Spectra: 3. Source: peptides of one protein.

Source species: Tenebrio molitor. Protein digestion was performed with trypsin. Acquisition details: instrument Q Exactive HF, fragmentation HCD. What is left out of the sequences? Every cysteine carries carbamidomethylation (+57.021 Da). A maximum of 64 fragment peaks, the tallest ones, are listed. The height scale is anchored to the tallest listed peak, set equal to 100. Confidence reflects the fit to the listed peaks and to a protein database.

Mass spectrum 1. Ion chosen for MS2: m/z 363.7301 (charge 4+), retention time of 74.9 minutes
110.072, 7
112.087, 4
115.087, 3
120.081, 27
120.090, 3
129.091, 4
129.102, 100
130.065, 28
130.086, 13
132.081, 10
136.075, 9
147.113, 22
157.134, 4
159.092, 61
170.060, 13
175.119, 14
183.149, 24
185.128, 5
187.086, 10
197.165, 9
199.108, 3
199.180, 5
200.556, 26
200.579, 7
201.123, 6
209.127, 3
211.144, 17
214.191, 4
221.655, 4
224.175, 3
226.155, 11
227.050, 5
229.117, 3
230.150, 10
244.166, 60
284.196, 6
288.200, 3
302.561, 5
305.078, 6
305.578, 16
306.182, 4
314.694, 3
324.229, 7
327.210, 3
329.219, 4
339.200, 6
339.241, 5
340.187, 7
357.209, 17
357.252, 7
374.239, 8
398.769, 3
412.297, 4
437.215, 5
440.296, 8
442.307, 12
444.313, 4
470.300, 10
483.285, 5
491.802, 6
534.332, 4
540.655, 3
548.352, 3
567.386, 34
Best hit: KIDIWTKPILPK
Probability: 99%
Fragment assignments:
129.102  y1-H2O+
159.092  immonium W
244.166  y2+
567.386  y5+
147.113  y1+
357.209  b3+
130.086  y1-NH3+
226.155  y2-H2O+
470.300  b4+
357.252  y3+
324.229  internal PIL
340.187  b3-NH3+
491.802  y8++
284.196  y5++
339.200  b3-H2O+
339.241  y3-H2O+
483.285  b8-NH3++
214.191  a2+
329.219  a3+
224.175  b2-H2O+
548.352  y9++
398.769  y7++

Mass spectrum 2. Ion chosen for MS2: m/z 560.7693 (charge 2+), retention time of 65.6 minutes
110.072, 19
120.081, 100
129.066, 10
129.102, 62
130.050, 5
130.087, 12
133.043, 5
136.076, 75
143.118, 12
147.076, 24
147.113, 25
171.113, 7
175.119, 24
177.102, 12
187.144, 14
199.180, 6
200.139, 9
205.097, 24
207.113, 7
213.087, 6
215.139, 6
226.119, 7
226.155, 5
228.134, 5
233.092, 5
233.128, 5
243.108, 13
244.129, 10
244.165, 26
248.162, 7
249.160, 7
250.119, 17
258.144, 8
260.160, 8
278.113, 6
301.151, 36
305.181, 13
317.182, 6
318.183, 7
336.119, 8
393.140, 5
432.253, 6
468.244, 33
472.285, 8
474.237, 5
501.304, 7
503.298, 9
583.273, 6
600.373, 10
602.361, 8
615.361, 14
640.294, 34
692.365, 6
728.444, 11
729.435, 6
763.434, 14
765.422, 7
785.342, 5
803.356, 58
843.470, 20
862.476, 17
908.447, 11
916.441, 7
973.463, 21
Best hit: FGIYGDYGTK
Probability: 99%
Fragment assignments:
120.081  immonium F
136.076  immonium Y
129.102  y1-H2O+
803.356  y7+
640.294  y6+
468.244  y4+
147.113  y1+
205.097  b2+
973.463  y9+
305.181  y3+
130.087  y1-NH3+
143.118  internal GI-CO
177.102  a2+
336.119  internal YGD
318.183  b3+
248.162  y2+
171.113  internal GI
916.441  y8+
583.273  y5+
785.342  y7-H2O+
393.140  internal GDYG
Probably mixed in: GANLYVSGLPK/2 at m/z 559.81, with b2+ 129.066, b3+ 243.108, y2+ 244.165, y5+ 501.304, y6+ 600.373, y7+ 763.434

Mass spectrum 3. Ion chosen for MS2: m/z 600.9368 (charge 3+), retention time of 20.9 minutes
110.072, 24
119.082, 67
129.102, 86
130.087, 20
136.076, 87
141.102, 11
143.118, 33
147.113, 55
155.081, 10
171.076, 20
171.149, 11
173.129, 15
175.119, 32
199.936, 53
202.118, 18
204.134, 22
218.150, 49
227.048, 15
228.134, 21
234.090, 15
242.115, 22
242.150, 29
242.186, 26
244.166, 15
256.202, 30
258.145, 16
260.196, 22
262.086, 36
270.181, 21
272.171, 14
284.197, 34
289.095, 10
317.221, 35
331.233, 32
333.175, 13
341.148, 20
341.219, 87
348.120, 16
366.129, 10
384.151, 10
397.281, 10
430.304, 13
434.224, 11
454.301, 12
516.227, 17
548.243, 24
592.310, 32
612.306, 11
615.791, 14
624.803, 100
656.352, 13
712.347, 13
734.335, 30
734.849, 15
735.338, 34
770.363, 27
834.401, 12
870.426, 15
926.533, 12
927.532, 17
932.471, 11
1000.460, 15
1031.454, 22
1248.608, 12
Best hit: TCAGYPGSHGHLETDAK
Probability: 99%
Fragment assignments:
624.803  y12++
136.076  immonium Y
129.102  y1-H2O+
147.113  y1+
218.150  y2+
262.086  b2+
770.363  y15++
110.072  immonium H
242.115  internal PGS
130.087  y1-NH3+
234.090  a2+
734.849  y14++
870.426  y8+
615.791  y12-H2O++
333.175  y3+
1248.608  y12+
434.224  y4+
289.095  internal CAG

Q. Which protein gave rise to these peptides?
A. Alpha-galactosidase (GEV33_008495, A0A8J6LC79).